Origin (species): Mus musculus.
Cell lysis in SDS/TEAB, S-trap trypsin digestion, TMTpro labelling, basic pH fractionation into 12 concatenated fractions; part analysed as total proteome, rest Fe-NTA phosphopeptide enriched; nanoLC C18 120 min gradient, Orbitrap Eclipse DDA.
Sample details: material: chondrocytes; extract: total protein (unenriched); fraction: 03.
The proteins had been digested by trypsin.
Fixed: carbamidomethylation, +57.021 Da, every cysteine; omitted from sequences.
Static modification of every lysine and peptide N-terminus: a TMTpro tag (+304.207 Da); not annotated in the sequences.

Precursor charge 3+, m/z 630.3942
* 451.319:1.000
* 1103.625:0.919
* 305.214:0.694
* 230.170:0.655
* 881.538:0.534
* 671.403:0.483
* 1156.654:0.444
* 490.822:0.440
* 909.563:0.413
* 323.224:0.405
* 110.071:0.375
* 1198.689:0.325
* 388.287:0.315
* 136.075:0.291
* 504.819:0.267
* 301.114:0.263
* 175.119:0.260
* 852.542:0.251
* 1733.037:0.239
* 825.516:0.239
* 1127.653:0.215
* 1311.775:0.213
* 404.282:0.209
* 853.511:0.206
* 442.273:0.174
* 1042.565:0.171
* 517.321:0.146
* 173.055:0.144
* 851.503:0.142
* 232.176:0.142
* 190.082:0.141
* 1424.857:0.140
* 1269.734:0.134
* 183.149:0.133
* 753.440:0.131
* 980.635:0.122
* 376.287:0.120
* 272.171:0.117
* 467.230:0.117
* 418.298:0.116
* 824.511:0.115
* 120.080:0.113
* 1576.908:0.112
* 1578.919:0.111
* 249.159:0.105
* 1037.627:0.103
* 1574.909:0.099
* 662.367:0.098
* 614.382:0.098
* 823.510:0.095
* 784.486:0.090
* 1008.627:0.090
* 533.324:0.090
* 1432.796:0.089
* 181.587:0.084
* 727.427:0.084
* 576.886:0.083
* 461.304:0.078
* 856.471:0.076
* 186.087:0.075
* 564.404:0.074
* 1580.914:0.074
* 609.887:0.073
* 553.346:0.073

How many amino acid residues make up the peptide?
The peptide has 9 residues.

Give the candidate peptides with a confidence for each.
1) KDGVPIGYK (0.99)

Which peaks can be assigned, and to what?
- y1+, 451.319
- intact tag, 305.214
- y5+, 881.538
- y3+, 671.403
- b3+, 909.563
- imm Y, 136.075
- b4++, 504.819
- b2+, 852.542
- a4+, 980.635
- y7+, 1037.627
- y2+, 614.382
- y4+, 784.486
- b4+, 1008.627
- b6++, 609.887
- b5++, 553.346

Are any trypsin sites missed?
1 found, after K1.

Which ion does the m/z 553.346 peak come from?
The peak at m/z 553.346 is b5++: the first 5 residues (KDGVP), charge 2+.

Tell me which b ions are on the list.
b2, b3, b4, b5 and b6.

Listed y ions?
y1, y2, y3, y4, y5 and y7.